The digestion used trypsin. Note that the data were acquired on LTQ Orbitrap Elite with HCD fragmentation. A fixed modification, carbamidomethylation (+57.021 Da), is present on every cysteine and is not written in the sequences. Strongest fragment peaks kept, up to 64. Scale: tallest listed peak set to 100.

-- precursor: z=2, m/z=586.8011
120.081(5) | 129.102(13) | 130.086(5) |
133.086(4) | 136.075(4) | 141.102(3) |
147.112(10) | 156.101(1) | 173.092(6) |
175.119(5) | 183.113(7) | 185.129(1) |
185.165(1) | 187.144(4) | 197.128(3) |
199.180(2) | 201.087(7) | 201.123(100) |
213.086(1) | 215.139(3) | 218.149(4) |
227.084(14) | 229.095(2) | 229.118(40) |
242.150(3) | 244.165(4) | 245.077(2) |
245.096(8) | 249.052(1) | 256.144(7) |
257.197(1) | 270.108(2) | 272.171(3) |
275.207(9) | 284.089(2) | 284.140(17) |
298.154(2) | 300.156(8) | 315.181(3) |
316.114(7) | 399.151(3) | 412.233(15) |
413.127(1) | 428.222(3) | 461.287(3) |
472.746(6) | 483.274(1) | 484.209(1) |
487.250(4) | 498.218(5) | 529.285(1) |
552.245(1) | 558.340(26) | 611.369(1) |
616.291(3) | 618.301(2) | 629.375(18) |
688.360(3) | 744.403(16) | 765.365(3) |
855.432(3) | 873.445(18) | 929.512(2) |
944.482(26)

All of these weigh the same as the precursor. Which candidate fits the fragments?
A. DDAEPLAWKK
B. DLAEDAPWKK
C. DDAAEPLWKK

Choice B (DLAEDAPWKK). A count of matched b and y ions gives 4 for A, 12 for B and 4 for C.

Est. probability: 0.99
Fragment matches: y1-H2O at 129.102; y1-NH3 at 130.086; y1 at 147.112; int AE-CO at 173.092; int LA at 185.129; int AE at 201.087; a2 at 201.123; b2 at 229.118; int ED at 245.077; int PW-CO at 256.144; y2-H2O at 257.197; y2 at 275.207; int PW at 284.140; b3 at 300.156; int WK at 315.181; int AED at 316.114; int PWK at 412.233; y7-H2O 2+ at 428.222; y3 at 461.287; y8 2+ at 472.746; y9 2+ at 529.285; y4 at 558.340; y5 at 629.375; y6 at 744.403; y7-H2O at 855.432; y7 at 873.445; y8 at 944.482